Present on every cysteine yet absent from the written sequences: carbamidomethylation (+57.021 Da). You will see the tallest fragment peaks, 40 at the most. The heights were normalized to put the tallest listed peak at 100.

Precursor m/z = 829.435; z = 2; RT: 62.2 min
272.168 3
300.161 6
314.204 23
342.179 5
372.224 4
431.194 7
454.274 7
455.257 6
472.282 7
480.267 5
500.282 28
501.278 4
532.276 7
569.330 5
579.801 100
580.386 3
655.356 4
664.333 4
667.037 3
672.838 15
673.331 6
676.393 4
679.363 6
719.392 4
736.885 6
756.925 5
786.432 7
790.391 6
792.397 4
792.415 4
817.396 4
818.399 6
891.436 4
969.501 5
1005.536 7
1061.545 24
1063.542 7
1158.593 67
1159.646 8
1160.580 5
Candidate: SLLWPGLTFYHAPR
ID confidence: secure, 99%
Alternatives: none found
PTMs: none
Monoisotopic mass: 1656.8776 Da
Measured neutral mass: 1656.855 Da
Stretches of unproven order: S1-L3, G6-L7, F9-Y10, H11-A12, P13-R14
Annotation: y2 = 272.168; b3 = 314.204; y4 = 480.267; b4 = 500.282; y10 2+ = 579.801; y11 2+ = 672.838; y6 = 790.391; y7 = 891.436; y9 = 1061.545; y10 = 1158.593

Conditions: Recorded for this sample: organism: Macaca fascicularis; material: sperm. Proteins were proteolysed with trypsin. Data were collected on timsTOF Pro.